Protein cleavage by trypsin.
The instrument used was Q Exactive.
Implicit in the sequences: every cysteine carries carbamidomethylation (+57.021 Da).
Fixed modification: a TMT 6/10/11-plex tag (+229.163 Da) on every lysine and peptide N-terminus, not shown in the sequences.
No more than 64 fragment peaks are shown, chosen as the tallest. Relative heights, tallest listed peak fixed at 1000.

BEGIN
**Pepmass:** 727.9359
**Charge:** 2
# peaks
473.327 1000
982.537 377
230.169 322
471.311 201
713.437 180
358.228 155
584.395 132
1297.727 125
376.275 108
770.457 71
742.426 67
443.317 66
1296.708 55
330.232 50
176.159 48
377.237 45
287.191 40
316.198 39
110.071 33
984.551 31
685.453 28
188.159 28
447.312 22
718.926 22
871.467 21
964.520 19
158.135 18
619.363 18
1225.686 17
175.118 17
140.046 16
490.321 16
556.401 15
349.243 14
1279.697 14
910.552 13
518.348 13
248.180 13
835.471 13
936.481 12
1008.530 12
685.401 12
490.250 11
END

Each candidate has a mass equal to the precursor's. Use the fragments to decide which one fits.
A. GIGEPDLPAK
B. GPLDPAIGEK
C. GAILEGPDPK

C.

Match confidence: 99%
Identified fragments: cleaved tag (230.169) | b1 (287.191) | a2 (330.232) | b2 (358.228) | y1 (376.275) | a3 (443.317) | b3 (471.311) | y2 (473.327) | a4 (556.401) | b4 (584.395) | y4 (685.401) | b5 (713.437) | precursor-H2O++ (718.926) | y5 (742.426) | b6 (770.457) | y6 (871.467) | b8-H2O (964.520) | b8 (982.537) | y7 (984.551)